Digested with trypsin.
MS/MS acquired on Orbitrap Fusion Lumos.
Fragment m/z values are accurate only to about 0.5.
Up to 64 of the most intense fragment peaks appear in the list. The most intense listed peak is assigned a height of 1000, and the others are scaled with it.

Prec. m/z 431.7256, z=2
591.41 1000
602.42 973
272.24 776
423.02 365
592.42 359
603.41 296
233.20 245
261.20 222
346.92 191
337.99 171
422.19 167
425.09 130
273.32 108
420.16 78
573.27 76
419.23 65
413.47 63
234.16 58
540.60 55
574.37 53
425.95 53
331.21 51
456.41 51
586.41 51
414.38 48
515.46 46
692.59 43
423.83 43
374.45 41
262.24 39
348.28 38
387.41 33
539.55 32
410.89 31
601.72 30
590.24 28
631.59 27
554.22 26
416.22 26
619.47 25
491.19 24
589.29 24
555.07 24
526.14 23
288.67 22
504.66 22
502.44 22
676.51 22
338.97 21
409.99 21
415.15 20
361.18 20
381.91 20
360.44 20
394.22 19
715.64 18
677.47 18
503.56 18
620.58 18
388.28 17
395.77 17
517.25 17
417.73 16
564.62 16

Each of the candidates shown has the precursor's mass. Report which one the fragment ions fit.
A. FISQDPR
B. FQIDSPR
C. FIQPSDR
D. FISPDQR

A = FISQDPR. The matched b and y ions number 8 for A, 4 for B, 4 for C and 6 for D.

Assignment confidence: fairly confident, 95%
Marked peaks: 591.41 b5; 602.42 y5; 272.24 y2; 423.02 prec-18(2+); 592.42 b5 M+1; 603.41 y5 M+1; 233.20 a2; 261.20 b2; 573.27 b5-18; 515.46 y4; 348.28 b3; 387.41 y3